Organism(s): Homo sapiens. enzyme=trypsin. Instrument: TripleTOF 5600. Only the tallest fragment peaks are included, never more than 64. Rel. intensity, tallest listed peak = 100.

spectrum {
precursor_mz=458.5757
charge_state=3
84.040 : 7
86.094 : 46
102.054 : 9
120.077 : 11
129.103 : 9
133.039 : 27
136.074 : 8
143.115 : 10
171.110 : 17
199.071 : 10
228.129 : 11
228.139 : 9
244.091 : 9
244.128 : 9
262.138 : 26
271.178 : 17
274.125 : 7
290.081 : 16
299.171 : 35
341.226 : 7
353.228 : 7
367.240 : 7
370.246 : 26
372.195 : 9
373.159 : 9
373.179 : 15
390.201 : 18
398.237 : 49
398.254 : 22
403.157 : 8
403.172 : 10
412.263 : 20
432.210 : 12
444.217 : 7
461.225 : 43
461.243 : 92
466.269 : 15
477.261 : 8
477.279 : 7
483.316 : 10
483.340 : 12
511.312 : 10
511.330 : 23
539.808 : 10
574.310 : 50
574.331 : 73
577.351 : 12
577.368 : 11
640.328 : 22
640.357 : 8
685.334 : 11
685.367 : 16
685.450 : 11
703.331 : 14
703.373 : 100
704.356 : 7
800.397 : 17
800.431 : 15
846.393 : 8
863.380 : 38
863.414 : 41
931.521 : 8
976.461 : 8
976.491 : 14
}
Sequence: VAAGVLC[+57.0215]ELAQDK
ID confidence: very high
Monoisotopic mass: 1372.7021 Da
Cleavages seen: 9 of 12
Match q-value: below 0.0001
Residues whose order the peaks leave open: V1-A2, A3-G4, D12-K13
Labelled peaks: 703.373 y6; 461.243 y4; 574.310 y5; 398.237 b5; 86.094 immonium L/I; 863.380 y7; 299.171 b4; 262.138 y2; 370.246 a5; 511.330 b6; 390.201 y3; 800.397 b8; 171.110 b2; 271.178 a4; 290.081 int. C[+57.0215]E; 373.179 y3-NH3; 976.491 y8; 129.103 y1-H2O; 102.054 immonium E; 244.091 int. QD; 372.195 y3-H2O; 244.128 y2-H2O; 444.217 y4-NH3